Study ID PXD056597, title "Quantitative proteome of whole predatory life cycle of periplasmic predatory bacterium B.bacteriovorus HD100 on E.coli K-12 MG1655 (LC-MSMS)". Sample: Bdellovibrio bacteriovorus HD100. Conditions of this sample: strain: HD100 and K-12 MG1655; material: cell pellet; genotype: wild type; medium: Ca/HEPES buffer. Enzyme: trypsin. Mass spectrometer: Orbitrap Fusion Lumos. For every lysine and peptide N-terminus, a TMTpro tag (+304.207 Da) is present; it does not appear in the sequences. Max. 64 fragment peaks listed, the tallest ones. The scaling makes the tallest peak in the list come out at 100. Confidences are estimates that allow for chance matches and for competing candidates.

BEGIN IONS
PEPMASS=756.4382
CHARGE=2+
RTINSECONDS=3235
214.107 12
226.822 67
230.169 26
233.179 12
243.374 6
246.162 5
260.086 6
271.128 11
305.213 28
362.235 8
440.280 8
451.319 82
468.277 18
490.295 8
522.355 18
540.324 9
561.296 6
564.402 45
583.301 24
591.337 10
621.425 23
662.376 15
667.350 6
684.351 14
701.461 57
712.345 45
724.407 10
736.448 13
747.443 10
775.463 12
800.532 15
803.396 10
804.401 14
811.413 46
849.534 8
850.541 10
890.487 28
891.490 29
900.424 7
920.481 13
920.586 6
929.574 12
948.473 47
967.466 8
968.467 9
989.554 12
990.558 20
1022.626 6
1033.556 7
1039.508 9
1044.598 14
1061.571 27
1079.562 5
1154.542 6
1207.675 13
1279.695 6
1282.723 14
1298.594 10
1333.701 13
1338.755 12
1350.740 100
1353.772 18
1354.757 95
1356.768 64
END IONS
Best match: YDEVHLK
Probability correct: 0.99
Competing matches: none close
Elemental formula: C57[13C]14H112N12[15N]4O19
Calculated mass: 1510.8641 Da
Precursor mass error: -1.5 ppm
Explained intensity: 35%
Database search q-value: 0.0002
From protein: Endonuclease/exonuclease/phosphatase domain-containing protein (Bd2360, Q6MKM8)
Location: 332-338
Order not shown by the fragments: none
Labelled peaks:
451.32  y1
701.46  y3
948.47  b5
811.41  b4
712.35  b3
564.40  y2
305.21  whole tag
583.30  b2
468.28  b1
800.53  y4
684.35  a3
1044.60  y6
920.48  a5
929.57  y5
440.28  a1
Likely interfering peptide: GQTALDVAK, charge 2, m/z 755.96; its peaks: b2 490.30, y2 522.36, b3 591.34, y3 621.43, b4 662.38, y4 736.45, b5 775.46, y5 849.53, b6 890.49, b7 989.55